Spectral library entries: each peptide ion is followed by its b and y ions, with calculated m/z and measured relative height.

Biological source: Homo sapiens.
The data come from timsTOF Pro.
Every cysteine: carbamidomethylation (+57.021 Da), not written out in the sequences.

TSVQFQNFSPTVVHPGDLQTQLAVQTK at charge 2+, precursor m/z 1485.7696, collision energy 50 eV
1398.759  0.18 y(13), 1129.658  0.50 y(10), 952.452  1.00 b(8), 888.515  0.52 y(8), 787.467  0.43 y(7)
659.409  0.91 y(6), 546.325  0.39 y(5), 475.287  0.71 y(4), 376.219  0.96 y(3)

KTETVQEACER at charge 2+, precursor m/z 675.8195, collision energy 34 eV
1222.537  0.34 y(10), 1121.489  0.32 y(9), 992.447  0.52 y(8), 891.399  0.48 y(7), 792.331  0.93 y(6)
687.367  0.43 b(6), 664.272  0.31 y(5), 559.309  1.00 b(5), 535.229  0.72 y(4), 464.192  0.84 y(3)
460.240  0.11 b(4), 359.193  0.53 b(3)

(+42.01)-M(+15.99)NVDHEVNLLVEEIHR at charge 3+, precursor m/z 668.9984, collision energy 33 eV
1223.573  0.05 b(10), 1122.627  0.11 y(9), 1110.488  0.21 b(9), 1008.584  0.20 y(8), 997.404  0.71 b(8)
908.471  0.42 y(15)++, 895.500  0.53 y(7), 883.361  0.11 b(7), 851.450  0.06 y(14)++, 801.915  0.18 y(13)++
784.293  0.29 b(6), 782.416  1.00 y(6), 744.402  0.14 y(12)++, 683.347  1.00 y(5), 655.250  0.11 b(5)
555.748  0.38 b(9)++, 554.305  0.65 y(4), 499.206  0.23 b(8)++, 448.253  0.65 y(7)++, 425.262  0.21 y(3)
403.165  0.17 b(3), 392.650  0.18 b(6)++, 391.711  0.26 y(6)++, 342.177  0.28 y(5)++, 312.178  0.21 y(2)
304.096  0.22 b(2)

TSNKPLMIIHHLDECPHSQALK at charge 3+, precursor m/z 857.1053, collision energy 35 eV
1571.738  0.12 y(13), 1297.620  0.26 y(11), 1191.115  0.29 y(20)++, 1184.536  0.46 y(10), 1155.560  0.11 b(20)++
1135.629  0.48 b(10), 1134.093  0.51 y(19)++, 1120.041  0.88 b(19)++, 1070.046  0.80 y(18)++, 1069.510  0.20 y(9)
1021.519  0.43 y(17)++, 1012.496  0.20 b(17)++, 964.977  0.10 y(16)++, 940.467  0.81 y(8), 899.457  0.48 y(15)++
895.440  0.68 b(15)++, 842.915  0.63 y(14)++, 815.424  0.56 b(14)++, 786.373  0.55 y(13)++, 780.436  0.50 y(7)
750.903  0.42 b(13)++, 717.843  0.91 y(12)++, 693.390  1.00 b(12)++, 683.383  0.72 y(6), 649.314  0.38 y(11)++
641.362  0.69 b(6), 636.848  0.11 b(11)++, 568.318  0.66 b(10)++, 546.325  0.11 y(5), 528.278  0.37 b(5)
459.293  0.29 y(4), 431.225  0.64 b(4), 331.234  0.62 y(3), 303.130  0.35 b(3)

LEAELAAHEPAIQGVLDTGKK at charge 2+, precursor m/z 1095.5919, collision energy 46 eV
1355.753  0.20 y(13), 1226.710  0.64 y(12), 1132.563  0.83 b(11), 964.473  1.00 b(9), 945.536  0.30 y(9)
835.431  0.88 b(8), 817.478  0.33 y(8), 760.456  0.15 y(7), 698.372  0.35 b(7), 661.388  0.30 y(6)
627.335  0.61 b(6), 556.298  0.62 b(5), 443.214  0.53 b(4), 433.277  0.92 y(4), 332.229  0.38 y(3)
314.171  0.56 b(3)